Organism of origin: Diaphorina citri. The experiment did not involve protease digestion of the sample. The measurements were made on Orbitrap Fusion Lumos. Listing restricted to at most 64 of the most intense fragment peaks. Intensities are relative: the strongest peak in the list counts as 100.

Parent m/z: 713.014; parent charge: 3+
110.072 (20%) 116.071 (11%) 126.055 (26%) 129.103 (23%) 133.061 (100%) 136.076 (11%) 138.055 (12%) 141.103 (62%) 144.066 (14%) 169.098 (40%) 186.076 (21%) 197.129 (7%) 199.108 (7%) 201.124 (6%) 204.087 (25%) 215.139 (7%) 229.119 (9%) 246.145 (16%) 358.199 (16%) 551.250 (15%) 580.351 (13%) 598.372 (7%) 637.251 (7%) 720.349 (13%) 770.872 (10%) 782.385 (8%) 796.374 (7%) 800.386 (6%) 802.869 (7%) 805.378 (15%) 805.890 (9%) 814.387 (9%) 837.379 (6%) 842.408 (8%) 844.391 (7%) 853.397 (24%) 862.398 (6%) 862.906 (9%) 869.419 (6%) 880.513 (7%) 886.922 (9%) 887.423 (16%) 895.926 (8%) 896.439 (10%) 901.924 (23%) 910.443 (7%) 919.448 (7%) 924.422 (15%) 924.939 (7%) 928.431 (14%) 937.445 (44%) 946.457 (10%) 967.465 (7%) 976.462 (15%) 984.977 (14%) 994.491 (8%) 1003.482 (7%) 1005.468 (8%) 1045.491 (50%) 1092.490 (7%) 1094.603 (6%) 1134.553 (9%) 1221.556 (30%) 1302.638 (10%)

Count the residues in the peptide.
It contains 20 residues.

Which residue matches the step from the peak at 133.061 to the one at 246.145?
Gap 113.084: leucine or isoleucine (L/I), residue mass 113.084.

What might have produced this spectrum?
- APPTADHDSISPLHTSYTLN (very strong)

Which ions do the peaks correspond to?
y1 133.06
a2 141.10
b18-H2O++ 937.45
b2 169.10
imm H 110.07
y2 246.15
b17-H2O++ isotope 887.42
y18-NH3++ 976.46
b16-H2O++ 805.38
y18++ 984.98
b14++ 720.35
imm Y 136.08
b15++ 770.87
b13 1302.64
b18++ 946.46
y2-NH3 229.12
b16++ 814.39
b17-H2O++ 886.92
b10 1005.47
b17++ 895.93
internal TL 215.14
b11 1092.49
internal PT 199.11
internal TL-H2O 197.13
internal SI 201.12

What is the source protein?
Ankyrin-3-like (LOC103505993, A0A3Q0IL42), residues 661 to 680.

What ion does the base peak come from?
The identity of the m/z 133.061 peak is y1: the last residue (N), charge 1+.